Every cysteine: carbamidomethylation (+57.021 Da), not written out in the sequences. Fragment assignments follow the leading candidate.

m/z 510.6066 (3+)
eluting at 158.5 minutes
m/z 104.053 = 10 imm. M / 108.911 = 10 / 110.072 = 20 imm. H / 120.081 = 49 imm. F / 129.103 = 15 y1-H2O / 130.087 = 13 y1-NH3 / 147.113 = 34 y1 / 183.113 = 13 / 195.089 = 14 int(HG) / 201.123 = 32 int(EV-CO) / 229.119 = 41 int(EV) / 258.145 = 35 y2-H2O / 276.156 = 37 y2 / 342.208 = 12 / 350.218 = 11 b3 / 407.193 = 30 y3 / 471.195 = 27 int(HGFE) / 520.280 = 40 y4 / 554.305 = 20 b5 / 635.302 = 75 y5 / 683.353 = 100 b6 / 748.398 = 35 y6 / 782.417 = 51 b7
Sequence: VIHGFEVLDLMEK
Confidence: 50%
Also possible: VIHGFEVLDIMEK (confidence 50%)
Mass alone cannot separate the I and L versions.

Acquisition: Protease: trypsin. Source instrument: Q Exactive.